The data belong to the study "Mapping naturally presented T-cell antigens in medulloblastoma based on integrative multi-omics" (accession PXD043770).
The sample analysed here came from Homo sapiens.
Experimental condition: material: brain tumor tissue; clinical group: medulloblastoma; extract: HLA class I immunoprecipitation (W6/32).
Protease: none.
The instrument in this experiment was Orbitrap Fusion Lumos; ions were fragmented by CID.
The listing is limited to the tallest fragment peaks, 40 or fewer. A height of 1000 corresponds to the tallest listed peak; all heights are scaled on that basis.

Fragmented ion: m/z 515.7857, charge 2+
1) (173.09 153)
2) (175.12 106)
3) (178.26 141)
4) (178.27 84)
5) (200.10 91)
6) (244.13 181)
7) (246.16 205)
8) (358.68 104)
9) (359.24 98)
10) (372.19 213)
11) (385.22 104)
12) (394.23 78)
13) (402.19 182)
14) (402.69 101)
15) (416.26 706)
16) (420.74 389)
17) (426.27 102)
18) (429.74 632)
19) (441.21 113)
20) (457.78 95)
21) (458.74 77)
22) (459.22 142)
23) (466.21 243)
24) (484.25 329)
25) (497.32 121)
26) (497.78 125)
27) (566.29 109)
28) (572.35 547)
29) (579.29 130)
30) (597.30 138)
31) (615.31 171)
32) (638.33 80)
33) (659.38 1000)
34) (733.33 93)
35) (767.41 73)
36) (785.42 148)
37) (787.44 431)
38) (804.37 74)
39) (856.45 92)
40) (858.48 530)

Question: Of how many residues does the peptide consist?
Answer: It has 11 residues.

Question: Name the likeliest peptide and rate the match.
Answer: TAAQSGVGLAR
Confidence: very strong, 99%

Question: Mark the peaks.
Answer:
173.09 → b2+
175.12 → y1+
200.10 → internal AQ
244.13 → b3+
246.16 → y2+
359.24 → y3+
372.19 → b4+
385.22 → y8-H2O++
394.23 → y8++
416.26 → y4+
420.74 → y9-H2O++
429.74 → y9++
441.21 → b5-H2O+
459.22 → b5+
572.35 → y6+
597.30 → b7-H2O+
615.31 → b7+
659.38 → y7+
767.41 → b9-H2O+
785.42 → b9+
787.44 → y8+
856.45 → b10+
858.48 → y9+

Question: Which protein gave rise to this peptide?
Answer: Transcription factor COE3 (EBF3, Q9H4W6), residues 41 to 51; it is shared, with other genes numbering 2.

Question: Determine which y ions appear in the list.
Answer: y1, y2, y3, y4, y6, y7, y8 and y9.

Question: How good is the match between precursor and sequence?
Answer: Theoretical m/z 515.7856; mass error +0.1 ppm.

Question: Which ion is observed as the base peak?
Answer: At m/z 659.38 the ion is y7+, which denotes the last 7 residues (SGVGLAR), charge 1+.